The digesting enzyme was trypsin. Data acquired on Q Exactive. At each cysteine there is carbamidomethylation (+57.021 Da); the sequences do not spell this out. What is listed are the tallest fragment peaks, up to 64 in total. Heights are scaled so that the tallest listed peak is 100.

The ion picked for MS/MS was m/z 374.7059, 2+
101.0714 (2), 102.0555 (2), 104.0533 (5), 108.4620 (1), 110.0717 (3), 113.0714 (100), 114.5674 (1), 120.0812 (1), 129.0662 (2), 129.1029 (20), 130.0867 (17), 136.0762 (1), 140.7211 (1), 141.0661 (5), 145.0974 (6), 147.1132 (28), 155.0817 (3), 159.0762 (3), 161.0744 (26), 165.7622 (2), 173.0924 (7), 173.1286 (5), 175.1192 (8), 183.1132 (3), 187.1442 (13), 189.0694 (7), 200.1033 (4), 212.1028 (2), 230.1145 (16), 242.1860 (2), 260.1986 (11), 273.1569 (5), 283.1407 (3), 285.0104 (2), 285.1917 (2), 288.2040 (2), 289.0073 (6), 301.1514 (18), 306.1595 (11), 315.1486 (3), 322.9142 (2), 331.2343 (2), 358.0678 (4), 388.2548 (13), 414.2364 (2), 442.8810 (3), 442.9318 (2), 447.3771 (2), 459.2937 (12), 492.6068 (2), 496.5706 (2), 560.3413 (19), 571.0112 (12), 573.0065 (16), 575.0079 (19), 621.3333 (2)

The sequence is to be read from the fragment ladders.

The uncharged mass of the precursor at m/z 374.7059 (2+) is 747.397 Da.

Reading the y ions from the C-terminus, with water plus a proton (19.018) as the start:
y1 147.1132: +128.0954 = K
y2 260.1986: +113.0854 = L/I
y3 331.2343: +71.0357 = A
y4 388.2548: +57.0205 = G
y5 459.2937: +71.0389 = A
y6 560.3413: +101.0476 = T
Gap from the last y ion to MH+: 188.06 = possibly G + M, or S + T (order not shown)

What the steps support is <gap 188.06>TAGALK; they leave the rest open. Mass does not tell L from I, so L stands for either.

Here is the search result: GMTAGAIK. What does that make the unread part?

The gap of 188.06 is GM, calculated 188.062.
Total: 747.395 Da calculated, 747.397 Da from the precursor.

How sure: 99%
Marked peaks: 104.0533: M immonium | 129.1029: y1-H2O | 130.0867: y1-NH3 | 147.1132: y1 | 161.0744: a2 | 189.0694: b2 | 200.1033: internal AGA | 212.1028: internal TAG-H2O | 230.1145: internal TAG | 242.1860: y2-H2O | 260.1986: y2 | 301.1514: internal TAGA | 331.2343: y3 | 388.2548: y4 | 459.2937: y5 | 560.3413: y6